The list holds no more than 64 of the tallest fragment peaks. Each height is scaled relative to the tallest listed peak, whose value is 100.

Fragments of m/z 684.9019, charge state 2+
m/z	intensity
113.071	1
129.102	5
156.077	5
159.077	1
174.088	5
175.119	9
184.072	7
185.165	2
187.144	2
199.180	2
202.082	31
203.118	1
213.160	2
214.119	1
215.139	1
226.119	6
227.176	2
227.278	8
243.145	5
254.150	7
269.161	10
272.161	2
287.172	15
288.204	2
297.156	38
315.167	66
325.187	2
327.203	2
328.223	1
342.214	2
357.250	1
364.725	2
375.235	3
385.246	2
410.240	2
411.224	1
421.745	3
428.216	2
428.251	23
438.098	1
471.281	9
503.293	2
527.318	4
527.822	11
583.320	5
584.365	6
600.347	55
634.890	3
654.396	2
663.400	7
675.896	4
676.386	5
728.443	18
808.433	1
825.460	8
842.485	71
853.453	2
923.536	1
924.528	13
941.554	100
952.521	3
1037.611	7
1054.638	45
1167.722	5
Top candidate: [+43.0058]-GTLIVNKPQSLR (prob. 0.80); else anything else (prob. 0.20)
Observed mass: 1367.789 Da
Fragment ions:
113.071	1	n/a
129.102	5	n/a
156.077	5	n/a
159.077	1	n/a
174.088	5	a2
175.119	9	y1
184.072	7	b2-18
185.165	2	IV-28 internal
187.144	2	TL-28 internal
199.180	2	LI-28 internal
202.082	31	b2
203.118	1	n/a
213.160	2	IV internal
214.119	1	VN internal
215.139	1	TL internal
226.119	6	PQ internal
227.176	2	LI internal
227.278	8	n/a
243.145	5	NK internal
254.150	7	n/a
269.161	10	n/a
272.161	2	n/a
287.172	15	a3
288.204	2	y2
297.156	38	b3-18
315.167	66	b3
325.187	2	n/a
327.203	2	IVN internal
328.223	1	TLI internal
342.214	2	VNK internal
357.250	1	n/a
364.725	2	y6^2+
375.235	3	y3
385.246	2	n/a
410.240	2	b4-18
411.224	1	n/a
421.745	3	y7^2+
428.216	2	n/a
428.251	23	b4
438.098	1	n/a
471.281	9	y8^2+
503.293	2	y4
527.318	4	b5
527.822	11	y9^2+
583.320	5	y5-17
584.365	6	y10^2+
600.347	55	y5
634.890	3	y11^2+
654.396	2	n/a
663.400	7	n/a
675.896	4	prec-18^2+
676.386	5	prec-17^2+
728.443	18	y6
808.433	1	n/a
825.460	8	y7-17
842.485	71	y7
853.453	2	n/a
923.536	1	y8-18
924.528	13	y8-17
941.554	100	y8
952.521	3	n/a
1037.611	7	y9-17
1054.638	45	y9
1167.722	5	y10

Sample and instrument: Digestion: trypsin. Dissociation method: HCD.